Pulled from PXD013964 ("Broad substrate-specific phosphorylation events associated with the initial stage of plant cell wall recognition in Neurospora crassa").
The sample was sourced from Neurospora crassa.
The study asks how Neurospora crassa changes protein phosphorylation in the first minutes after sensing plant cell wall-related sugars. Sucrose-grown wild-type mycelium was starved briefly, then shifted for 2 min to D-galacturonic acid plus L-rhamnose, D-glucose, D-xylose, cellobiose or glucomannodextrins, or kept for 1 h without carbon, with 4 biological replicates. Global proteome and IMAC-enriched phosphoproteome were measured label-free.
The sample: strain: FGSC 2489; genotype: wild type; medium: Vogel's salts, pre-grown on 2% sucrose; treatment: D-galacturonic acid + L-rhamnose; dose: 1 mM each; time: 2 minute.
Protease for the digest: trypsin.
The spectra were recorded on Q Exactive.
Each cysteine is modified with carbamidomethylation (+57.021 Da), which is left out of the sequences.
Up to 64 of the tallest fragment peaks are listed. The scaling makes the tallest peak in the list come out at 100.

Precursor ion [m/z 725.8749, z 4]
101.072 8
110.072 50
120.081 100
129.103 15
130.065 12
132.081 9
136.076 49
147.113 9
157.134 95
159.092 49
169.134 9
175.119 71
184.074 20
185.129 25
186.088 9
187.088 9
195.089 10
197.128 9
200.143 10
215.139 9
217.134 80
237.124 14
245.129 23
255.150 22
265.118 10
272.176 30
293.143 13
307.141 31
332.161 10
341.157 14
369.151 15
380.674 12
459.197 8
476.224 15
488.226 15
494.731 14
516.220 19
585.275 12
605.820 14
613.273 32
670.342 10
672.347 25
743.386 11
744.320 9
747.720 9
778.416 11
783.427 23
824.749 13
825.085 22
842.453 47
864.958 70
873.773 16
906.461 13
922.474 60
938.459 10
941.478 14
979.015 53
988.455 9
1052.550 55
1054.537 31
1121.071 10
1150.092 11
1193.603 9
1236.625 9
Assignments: 175.119 (y1 +R), 476.224 (y3 +WD), 672.347 (y5 +PV), 743.386 (y6 +A), 842.453 (y7 +V), 1054.537 (y9 +PD), 605.820 (y10²⁺ +R), 670.342 (y11²⁺ +E), 783.427 (y13²⁺ +LL), 864.958 (y14²⁺ +Y), 922.474 (y15²⁺ +D), 979.015 (y16²⁺ +L), 1052.550 (y17²⁺ +F), 1121.071 (y18²⁺ +H), 747.720 (y18³⁺), 1236.625 (y21²⁺ +SSG), 824.749 (y21³⁺), 873.773 (y22³⁺ +F), 185.129 (b2 +AL), 459.197 (y3-NH3), 1193.603 (y10-NH3), 157.134 (a2), 169.134 (internal PV-CO), 195.089 (internal GH), 197.128 (internal PV), 217.134 (internal PF-CO), 245.129 (internal PF), 332.161 (internal PFS), 369.151 (internal SSGH), 613.273 (internal PFSSGH), 110.072 (imm(H)), 120.081 (imm(F)), 136.076 (imm(Y)), 159.092 (imm(W)), 825.085 (y21³⁺ M+1)
Sequences that fit:
1. ALPFSSGHFLDYLLERPDVAPVWDR (0.99)
Molecular formula: C136H198N34O37 | Explained intensity: 74% | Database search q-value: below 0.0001 | Protein's organism: Neurospora crassa | Order not fixed by the main ion series: A1-L2, S5-G7, P17-D18, P21-V22, W23-D24